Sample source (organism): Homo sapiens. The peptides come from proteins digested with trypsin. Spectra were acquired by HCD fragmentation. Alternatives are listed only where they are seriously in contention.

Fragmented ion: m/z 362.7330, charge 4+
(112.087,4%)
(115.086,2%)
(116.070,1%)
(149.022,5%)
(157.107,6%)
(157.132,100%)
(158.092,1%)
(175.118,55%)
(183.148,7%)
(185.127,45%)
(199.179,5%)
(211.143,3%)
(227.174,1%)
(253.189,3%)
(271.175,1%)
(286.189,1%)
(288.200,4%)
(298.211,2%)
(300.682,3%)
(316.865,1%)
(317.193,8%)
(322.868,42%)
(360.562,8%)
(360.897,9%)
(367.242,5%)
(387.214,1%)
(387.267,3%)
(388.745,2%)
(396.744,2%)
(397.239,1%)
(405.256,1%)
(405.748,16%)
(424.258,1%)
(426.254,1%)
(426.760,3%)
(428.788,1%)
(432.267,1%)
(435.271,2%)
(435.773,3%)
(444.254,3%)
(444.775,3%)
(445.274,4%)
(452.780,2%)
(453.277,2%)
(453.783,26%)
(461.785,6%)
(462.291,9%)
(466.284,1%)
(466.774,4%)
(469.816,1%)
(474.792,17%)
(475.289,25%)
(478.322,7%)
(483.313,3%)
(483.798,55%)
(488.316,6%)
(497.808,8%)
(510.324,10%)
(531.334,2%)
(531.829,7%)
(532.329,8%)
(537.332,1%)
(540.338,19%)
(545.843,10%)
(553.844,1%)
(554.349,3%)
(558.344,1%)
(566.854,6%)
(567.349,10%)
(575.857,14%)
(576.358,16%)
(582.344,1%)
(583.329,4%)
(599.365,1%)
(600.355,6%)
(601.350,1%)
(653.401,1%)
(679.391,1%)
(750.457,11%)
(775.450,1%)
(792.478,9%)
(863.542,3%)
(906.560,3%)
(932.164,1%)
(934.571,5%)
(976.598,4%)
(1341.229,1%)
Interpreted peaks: 175.12 y1 | 432.27 y3 | 600.36 y5 | 300.68 y5^2 | 435.27 y7^2 | 483.80 y8^2 | 322.87 y8^3 | 540.34 y9^2 | 360.56 y9^3 | 575.86 y10^2 | 185.13 b2 | 298.21 b3 | 157.11 y1-18 | 158.09 y1-17 | 582.34 y5-18 | 583.33 y5-17 | 426.76 y7-17^2 | 474.79 y8-18^2 | 475.29 y8-17^2 | 531.33 y9-18^2 | 531.83 y9-17^2 | 566.85 y10-18^2 | 567.35 y10-17^2 | 157.13 a2 | 483.31 precursor^3 | 183.15 LP-28 internal | 199.18 LL-28 internal | 211.14 LP internal | 227.17 LL internal | 367.24 PIR internal | 112.09 immonium R-17 | 360.90 y9^3 isotope | 532.33 y9-17^2 isotope | 576.36 y10^2 isotope
What it could be:
#1 ALLALPIRPATRR - 99%
Mass error: -8.1 ppm; Backbone bonds with an ion: 8 of 12; From protein: Retrotransposon Gag-like protein 8C (RTL8C, A6ZKI3); Organism: Homo sapiens; Order not shown by the fragments: A1-L2, I7-R8, P9-A10, T11-R12